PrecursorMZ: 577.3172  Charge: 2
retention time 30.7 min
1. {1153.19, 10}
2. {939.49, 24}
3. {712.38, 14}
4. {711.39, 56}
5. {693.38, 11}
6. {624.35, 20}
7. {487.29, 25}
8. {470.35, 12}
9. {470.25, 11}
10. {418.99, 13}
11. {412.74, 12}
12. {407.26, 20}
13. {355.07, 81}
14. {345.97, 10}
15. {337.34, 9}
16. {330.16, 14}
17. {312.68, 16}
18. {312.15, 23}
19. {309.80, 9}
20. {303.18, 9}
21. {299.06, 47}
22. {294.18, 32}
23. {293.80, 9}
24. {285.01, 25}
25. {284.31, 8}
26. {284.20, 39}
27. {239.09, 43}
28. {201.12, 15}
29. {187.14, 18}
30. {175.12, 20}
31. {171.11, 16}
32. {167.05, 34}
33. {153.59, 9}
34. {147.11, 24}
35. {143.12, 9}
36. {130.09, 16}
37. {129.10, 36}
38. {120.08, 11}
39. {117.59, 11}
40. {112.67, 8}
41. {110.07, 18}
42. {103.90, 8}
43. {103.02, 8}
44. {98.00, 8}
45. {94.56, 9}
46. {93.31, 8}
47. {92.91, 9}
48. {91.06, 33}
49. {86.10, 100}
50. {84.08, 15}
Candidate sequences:
- LTDISHAIQR, probability 99%
Elemental formula: C49H84N16O16
Calculated monoisotopic mass: 1152.6251 Da
Error: -4.6 ppm
Intensity explained: 36%
Cleavages seen: 7 of 9
Source protein: Methionine aminopeptidase (map, A0A0K2G9K7)
Neutral mass: 1152.620 Da
Stretches of unproven order: L1-T2, A7-I8
Annotated peaks:
  86.10 imm L/I
  711.39 y6
  487.29 y4
  939.49 y8
  312.15 b3-H2O
  624.35 y5
  175.12 y1
  187.14 a2
  110.07 imm H
  312.68 y5^2
  330.16 b3
  412.74 y7^2
  693.38 y6-H2O
  470.25 y8^2
  303.18 y2

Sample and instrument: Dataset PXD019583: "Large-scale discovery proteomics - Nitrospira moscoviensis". The sample originates from Nitrospira moscoviensis. Conditions of this sample: run type: fraction series; strain: M-1; genome: NZ_CP011801.1; material: cells; medium: NOB mineral salts medium with nitrite; setting: membrane bioreactor, steady state; extract: soluble protein fraction, high pH reversed-phase fractionated; fraction: high pH fraction 5. The protease here was trypsin. Data were collected on Q Exactive.